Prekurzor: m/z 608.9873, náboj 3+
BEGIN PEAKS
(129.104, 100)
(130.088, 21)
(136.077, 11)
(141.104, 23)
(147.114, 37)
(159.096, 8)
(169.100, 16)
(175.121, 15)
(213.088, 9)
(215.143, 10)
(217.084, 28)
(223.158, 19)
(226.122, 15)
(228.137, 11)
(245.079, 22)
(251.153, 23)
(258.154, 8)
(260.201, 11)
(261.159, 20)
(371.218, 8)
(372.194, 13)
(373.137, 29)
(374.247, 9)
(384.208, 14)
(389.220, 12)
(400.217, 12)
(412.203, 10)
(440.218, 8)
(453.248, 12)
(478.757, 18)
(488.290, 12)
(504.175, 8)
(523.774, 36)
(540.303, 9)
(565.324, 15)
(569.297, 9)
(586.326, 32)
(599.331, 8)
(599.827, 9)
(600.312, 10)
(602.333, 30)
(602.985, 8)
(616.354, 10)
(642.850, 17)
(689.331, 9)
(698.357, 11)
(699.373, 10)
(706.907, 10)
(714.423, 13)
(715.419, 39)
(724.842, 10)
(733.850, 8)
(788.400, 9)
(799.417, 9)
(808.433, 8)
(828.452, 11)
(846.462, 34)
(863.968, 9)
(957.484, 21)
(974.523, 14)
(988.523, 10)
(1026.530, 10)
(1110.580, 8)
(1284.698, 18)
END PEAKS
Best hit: HLSNLPHSGYSDSAVLK (prob. 0.80)
Neutral mass: 1823.940 Da
Fragment assignments:
y1-18: 129.104
y1-17: 130.088
imm. Y: 136.077
y1: 147.114
a2: 223.158
b2: 251.153
y2: 260.201
b7(2+): 400.217
b5: 565.324
parent-18(3+): 602.985
b13-18(2+): 689.331
b14-18(2+): 724.842
b14(2+): 733.850
b7: 799.417
y10: 1026.530

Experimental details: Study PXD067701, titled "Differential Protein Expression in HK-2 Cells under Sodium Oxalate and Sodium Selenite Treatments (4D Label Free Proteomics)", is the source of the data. Source species: Homo sapiens. Experimental condition: strain: HK-2; material: cells. Proteolysis: trypsin. Mass spectrometer: Q Exactive. Fragmentation method: HCD.